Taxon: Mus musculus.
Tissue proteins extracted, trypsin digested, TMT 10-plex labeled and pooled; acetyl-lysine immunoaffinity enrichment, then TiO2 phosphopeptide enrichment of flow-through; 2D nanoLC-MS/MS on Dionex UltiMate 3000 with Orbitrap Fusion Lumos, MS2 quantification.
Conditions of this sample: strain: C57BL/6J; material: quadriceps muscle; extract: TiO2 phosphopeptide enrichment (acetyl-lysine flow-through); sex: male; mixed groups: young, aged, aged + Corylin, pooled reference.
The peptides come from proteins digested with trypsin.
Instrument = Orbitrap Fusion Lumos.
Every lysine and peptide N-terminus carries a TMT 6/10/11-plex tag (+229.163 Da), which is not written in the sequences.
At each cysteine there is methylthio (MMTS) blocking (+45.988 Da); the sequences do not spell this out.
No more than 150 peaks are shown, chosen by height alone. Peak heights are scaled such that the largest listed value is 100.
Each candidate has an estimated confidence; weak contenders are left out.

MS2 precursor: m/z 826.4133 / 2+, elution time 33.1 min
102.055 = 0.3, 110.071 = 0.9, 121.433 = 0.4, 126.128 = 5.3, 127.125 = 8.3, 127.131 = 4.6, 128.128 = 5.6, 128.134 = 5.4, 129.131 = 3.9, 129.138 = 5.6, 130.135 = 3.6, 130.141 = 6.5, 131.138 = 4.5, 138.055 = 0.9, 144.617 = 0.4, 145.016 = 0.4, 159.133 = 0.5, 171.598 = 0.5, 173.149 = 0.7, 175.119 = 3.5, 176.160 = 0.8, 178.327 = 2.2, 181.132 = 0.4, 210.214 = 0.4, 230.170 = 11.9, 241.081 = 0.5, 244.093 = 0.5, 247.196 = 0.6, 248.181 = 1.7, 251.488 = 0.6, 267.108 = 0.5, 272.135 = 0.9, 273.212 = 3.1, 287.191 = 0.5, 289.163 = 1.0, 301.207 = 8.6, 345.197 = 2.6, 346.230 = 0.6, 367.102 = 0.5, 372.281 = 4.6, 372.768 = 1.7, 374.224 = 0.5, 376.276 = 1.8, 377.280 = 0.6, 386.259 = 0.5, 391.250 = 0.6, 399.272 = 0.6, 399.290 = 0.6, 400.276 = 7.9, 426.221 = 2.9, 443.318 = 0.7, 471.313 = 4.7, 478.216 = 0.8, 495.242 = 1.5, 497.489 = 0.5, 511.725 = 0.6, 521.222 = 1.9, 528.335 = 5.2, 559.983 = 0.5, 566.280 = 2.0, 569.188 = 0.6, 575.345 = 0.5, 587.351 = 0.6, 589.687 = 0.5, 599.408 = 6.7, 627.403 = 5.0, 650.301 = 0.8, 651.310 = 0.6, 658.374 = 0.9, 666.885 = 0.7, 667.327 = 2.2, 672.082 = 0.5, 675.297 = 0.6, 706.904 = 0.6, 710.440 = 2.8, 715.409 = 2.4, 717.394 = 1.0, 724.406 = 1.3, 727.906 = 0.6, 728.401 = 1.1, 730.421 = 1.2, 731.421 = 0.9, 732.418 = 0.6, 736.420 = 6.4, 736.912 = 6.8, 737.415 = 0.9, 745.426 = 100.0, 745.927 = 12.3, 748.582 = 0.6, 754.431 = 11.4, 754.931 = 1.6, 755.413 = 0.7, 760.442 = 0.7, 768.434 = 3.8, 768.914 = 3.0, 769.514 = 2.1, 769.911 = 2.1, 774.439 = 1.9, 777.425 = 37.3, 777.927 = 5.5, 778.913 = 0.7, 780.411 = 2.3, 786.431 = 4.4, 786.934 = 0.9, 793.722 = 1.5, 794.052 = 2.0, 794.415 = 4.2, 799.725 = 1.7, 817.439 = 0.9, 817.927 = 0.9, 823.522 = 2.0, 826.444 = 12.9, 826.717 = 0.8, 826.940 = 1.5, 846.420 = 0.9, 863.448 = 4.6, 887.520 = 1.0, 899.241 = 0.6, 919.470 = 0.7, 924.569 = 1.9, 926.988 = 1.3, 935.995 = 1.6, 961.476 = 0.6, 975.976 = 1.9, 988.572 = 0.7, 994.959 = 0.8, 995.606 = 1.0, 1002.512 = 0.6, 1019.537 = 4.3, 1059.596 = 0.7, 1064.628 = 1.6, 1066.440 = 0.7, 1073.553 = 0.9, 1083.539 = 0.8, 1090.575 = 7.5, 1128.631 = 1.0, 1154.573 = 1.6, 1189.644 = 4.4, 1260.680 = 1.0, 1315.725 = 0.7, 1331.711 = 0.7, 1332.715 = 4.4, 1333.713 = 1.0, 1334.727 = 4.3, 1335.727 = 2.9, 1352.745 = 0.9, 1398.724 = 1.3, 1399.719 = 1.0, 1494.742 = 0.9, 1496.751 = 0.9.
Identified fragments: 777.43 [precursor-H3PO4 2+], 230.17 [cleaved tag], 301.21 [b(1)], 127.13 [reporter ion], 400.28 [b(2)], 599.41 [a(5)], 130.14 [reporter ion], 129.14 [reporter ion], 128.13 [reporter ion], 777.93 [precursor-H3PO4 2+ isotope], 128.13 [reporter ion], 126.13 [reporter ion], 528.34 [b(4)], 627.40 [b(5)], 471.31 [b(3)], 127.13 [reporter ion], 372.28 [a(2)], 131.14 [reporter ion], 794.42 [precursor-CH4SO 2+], 129.13 [reporter ion], 130.14 [reporter ion], 175.12 [y(1)], 273.21 [a(1)], 426.22 [y(3)], 710.44 [b(6)-CH4SO], 780.41 [y(7)-H3PO4], 667.33 [y(6)-H3PO4], 566.28 [y(5)-H3PO4], 823.52 [b(7)-CH4SO], 924.57 [b(8)-CH4SO], 774.44 [b(6)], 1154.57 [y(11)-H3PO4], 495.24 [y(4)-H3PO4], 289.16 [y(2)], 995.61 [b(9)-CH4SO], 1128.63 [b(10)-H3PO4], 887.52 [b(7)], 272.14 [y(2)-NH3], 110.07 [H immonium], 1083.54 [y(10)-H3PO4], 988.57 [b(8)], 443.32 [a(3)]
Interpretation: AVAGVM(+15.99)ITAS(+79.97)HNR, strong, 95%
PTMs: oxidation on M6 and phosphorylation on S10; Calculated monoisotopic mass: 1650.8116 Da; Share of listed intensity explained: 41%; Bond coverage: 11 of 12; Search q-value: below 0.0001